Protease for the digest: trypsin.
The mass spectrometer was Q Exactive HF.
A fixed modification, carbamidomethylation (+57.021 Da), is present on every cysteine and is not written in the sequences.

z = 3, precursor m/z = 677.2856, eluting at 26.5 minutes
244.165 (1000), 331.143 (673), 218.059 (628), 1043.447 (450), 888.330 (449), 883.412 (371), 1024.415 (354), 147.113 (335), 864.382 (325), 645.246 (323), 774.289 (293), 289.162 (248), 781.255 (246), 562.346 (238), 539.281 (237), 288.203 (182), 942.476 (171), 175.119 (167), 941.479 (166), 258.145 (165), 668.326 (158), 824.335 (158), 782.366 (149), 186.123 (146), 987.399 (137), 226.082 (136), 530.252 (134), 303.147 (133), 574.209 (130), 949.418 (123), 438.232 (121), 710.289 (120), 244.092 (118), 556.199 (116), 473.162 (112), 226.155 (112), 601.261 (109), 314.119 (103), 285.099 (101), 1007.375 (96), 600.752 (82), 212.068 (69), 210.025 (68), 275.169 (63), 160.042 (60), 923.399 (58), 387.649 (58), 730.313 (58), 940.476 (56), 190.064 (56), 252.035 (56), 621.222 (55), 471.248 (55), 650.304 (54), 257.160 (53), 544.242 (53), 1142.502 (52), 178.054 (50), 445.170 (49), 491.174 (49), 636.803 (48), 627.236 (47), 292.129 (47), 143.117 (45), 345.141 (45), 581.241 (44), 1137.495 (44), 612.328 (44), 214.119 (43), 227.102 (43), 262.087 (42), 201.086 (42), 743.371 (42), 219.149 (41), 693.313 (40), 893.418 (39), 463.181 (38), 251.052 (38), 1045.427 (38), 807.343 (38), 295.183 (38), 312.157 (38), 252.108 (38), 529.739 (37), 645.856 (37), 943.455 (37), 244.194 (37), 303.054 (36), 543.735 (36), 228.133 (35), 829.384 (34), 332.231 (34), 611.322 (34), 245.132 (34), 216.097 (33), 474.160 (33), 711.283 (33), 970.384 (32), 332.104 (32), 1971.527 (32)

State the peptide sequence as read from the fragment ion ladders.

The precursor is at m/z 677.2856, its charge is 3+, and its neutral mass is 2028.835 Da.

y-ion ladder, read starting at the C-terminus, from H2O plus a proton (19.018):
y1 147.113: +128.095 = K
y2 275.169: +128.056 = Q
y3 438.232: +163.063 = Y
y4 539.281: +101.049 = T
y5 668.326: +129.045 = E
y6 782.366: +114.040 = N
y7 883.412: +101.046 = T
y8 1043.447: +160.035 = C(+57.02)
y9 1142.502: +99.055 = V
Step from the final y ion to the whole peptide (MH+): 887.34 = a stretch that the mass alone does not identify

b series, read from the N-terminus, starting from a proton (1.007):
b2 285.099: +284.092 = possibly H + M(+15.99) (order not shown)
b4 473.162: +188.063 = possibly G + M, or S + T (order not shown)
b5 574.209: +101.047 = T
b6 645.246: +71.037 = A
b7 774.289: +129.043 = E
b8 888.330: +114.041 = N
b9 987.399: +99.069 = V

So far the sequence reads (284.092 Da)(188.063 Da)TAENVCTNETYQK, with masses in place of the unread parts.

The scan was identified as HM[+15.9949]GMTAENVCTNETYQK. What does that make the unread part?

284.092: HM[+15.9949], 284.094 by calculation
188.063: GM, 188.062 by calculation
Its calculated mass is 2028.834 Da, and the precursor gives 2028.835.

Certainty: fairly high
Assigned peaks: y1 (147.11) | y2-H2O (257.16) | y2-NH3 (258.15) | y2 (275.17) | b2 (285.10) | b6-H2O^2 (314.12) | internal TNE (345.14) | b7^2 (387.65) | y3 (438.23) | a4 (445.17) | b4 (473.16) | y4 (539.28) | b5-H2O (556.20) | b5 (574.21) | b6-H2O (627.24) | b6 (645.25) | y5 (668.33) | b7-CH4SO (710.29) | b7 (774.29) | y6 (782.37) | b8-CH4SO (824.34) | y7 (883.41) | b8 (888.33) | b9-CH4SO (923.40) | b9 (987.40) | y8 (1043.45) | y9 (1142.50)